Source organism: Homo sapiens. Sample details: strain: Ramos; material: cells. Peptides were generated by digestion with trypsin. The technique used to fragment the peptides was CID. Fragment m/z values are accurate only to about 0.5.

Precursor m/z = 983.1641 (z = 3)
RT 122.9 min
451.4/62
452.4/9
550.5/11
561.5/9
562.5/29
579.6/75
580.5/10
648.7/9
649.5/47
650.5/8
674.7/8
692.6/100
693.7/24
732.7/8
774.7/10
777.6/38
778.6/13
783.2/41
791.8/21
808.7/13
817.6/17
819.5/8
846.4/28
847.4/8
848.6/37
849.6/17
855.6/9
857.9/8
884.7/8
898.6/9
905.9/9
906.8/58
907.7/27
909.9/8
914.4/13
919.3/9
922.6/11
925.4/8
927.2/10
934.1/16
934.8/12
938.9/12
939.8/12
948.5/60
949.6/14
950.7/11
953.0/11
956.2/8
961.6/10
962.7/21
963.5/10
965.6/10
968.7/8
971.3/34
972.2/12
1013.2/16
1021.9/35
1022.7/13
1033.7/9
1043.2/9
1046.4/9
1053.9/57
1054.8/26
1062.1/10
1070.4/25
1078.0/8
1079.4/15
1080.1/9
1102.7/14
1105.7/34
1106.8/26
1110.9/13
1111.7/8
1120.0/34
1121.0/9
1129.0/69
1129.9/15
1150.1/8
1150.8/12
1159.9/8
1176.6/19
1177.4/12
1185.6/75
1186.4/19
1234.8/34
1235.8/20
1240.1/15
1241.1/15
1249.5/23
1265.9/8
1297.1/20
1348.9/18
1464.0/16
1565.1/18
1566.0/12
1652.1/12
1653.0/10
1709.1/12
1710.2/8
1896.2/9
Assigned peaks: y1 at 451.4, y1 M+1 at 452.4, b2 at 550.5, y2-17 at 562.5, y2 at 579.6, y2 M+1 at 580.5, b3 at 649.5, b3 M+1 at 650.5, y3 at 692.6, y3 M+1 at 693.7, b10^2 at 732.7, b4 at 777.6, b4 M+1 at 778.6, b11^2 at 783.2, y4 at 791.8, b12-18^2 at 817.6, b5 at 848.6, b5 M+1 at 849.6, y12^2 at 857.9, y5 at 906.8, y5 M+1 at 907.7, b15^2 at 1021.9, y6 at 1053.9, y6 M+1 at 1054.8, b16^2 at 1079.4, b7 at 1105.7, b7 M+1 at 1106.8, b17-18^2 at 1120.0, b17^2 at 1129.0, y17^2 at 1150.1, b8 at 1234.8, b8 M+1 at 1235.8, b19^2 at 1249.5, b9 at 1348.9
Leading candidate: [+304.2071]-NMVQAEQENDTSGWFDVLQK[+304.2071] (0.99)
Modified residues: a TMTpro tag on the N-terminus and a TMTpro tag on K20; Molecular formula: C116[13C]14H201N29[15N]4O42S; Theoretical neutral mass: 2946.4679 Da; Cleavages seen: 15 of 19; Taxon: Homo sapiens; Observed mass: 2946.470 Da; Stretches of unproven order: N1-M2, E6-Q7, S12-W14